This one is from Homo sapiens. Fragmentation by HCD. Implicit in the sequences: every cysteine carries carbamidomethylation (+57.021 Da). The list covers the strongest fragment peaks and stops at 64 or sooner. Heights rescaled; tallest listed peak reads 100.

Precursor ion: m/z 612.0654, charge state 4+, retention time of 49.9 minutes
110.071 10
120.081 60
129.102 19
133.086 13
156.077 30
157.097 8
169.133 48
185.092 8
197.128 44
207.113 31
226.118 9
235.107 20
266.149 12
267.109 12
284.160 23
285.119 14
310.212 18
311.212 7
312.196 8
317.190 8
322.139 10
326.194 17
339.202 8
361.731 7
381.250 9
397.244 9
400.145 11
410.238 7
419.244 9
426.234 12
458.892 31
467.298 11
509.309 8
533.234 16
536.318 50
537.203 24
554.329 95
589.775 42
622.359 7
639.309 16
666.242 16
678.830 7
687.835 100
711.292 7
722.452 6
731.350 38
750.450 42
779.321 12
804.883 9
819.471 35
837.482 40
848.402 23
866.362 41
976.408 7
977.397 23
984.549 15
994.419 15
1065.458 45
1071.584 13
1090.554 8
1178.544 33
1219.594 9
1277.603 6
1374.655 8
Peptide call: KPGALSPVSFSPVLAQSLEHDEH
Probability: 99%
Other possibilities: -
Modified residues: none; Cleavages seen: 17 of 22; Species: Homo sapiens; Observed mass: 2444.232 Da; Order taken from the database: K1-L5, S17-L18
Fragment matches:
156.077 → y1
285.119 → y2
400.145 → y3
537.203 → y4
666.242 → y5
866.362 → y7
994.419 → y8
1065.458 → y9
533.234 → y9^2+
1178.544 → y10
589.775 → y10^2+
1277.603 → y11
639.309 → y11^2+
1374.655 → y12
687.835 → y12^2+
458.892 → y12^3+
731.350 → y13^2+
804.883 → y14^2+
848.402 → y15^2+
467.298 → b5
554.329 → b6
326.194 → b7^2+
750.450 → b8
837.482 → b9
419.244 → b9^2+
984.549 → b10
1071.584 → b11
267.109 → y2-H2O
976.408 → y8-H2O
977.397 → y8-NH3
678.830 → y12-H2O^2+
266.149 → b3-NH3
133.086 → b3-H2O^2+
536.318 → b6-H2O
317.190 → b7-H2O^2+
819.471 → b9-H2O
410.238 → b9-H2O^2+
722.452 → a8
157.097 → int SP-CO
169.133 → int PV-CO
185.092 → int SP
197.128 → int PV
207.113 → int SF-CO
226.118 → int PGA
235.107 → int SF
284.160 → int SPV
310.212 → int PVL
322.139 → int SFS
339.202 → int PGAL
381.250 → int PVLA
397.244 → int LSPV
426.234 → int PGALS
509.309 → int PVLAQ
110.071 → imm(H)
120.081 → imm(F)